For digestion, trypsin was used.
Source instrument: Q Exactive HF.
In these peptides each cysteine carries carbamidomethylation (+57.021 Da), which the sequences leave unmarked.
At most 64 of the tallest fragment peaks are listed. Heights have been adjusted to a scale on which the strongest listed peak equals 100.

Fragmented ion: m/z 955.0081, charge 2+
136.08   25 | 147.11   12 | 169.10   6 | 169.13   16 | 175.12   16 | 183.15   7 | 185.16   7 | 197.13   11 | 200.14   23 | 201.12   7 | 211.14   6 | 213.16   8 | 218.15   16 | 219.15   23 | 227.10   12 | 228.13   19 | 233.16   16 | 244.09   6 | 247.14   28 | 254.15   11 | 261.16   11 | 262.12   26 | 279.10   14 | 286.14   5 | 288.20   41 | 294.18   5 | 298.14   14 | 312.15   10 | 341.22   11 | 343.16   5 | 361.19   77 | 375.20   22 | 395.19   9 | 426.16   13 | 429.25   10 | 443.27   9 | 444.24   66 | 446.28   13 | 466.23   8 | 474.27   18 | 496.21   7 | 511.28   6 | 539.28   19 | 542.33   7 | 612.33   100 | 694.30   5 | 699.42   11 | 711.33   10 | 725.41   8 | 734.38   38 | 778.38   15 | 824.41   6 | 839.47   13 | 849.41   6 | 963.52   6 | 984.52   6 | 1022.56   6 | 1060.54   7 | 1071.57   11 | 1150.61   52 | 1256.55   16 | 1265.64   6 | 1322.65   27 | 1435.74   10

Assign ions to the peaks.
y1 147.11; y2 218.15; y4 444.24; y6 612.33; y7 725.41; y8 839.47; y11 1150.61; y12 1265.64; y13 1322.65; y14 1435.74; b2 247.14; b3 361.19; b4 474.27; y2-H2O 200.14; y2-NH3 201.12; a2 219.15; a4 446.28; int PA 169.10; int PV-CO 169.13; int LP-CO 183.15; int PV 197.13; int LP 211.14; int PE 227.10; int NL 228.13; int FN 262.12; int LGD 286.14; int APE 298.14; int DPV 312.15; int NLL 341.22; int DNL 343.16; int FNL 375.20; int PAPE 395.19; int PAPEA 466.23; int PVDNL 539.28

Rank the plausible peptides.
VFNLLGDPVDNLPAPEAK
Certainty: near certain

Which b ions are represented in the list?
b2, b3 and b4.

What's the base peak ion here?
m/z 612.33, ion y6, the last 6 residues (PAPEAK), charge 1+.

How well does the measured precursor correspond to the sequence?
m/z calculated: 955.0069. Resulting error: +1.2 ppm.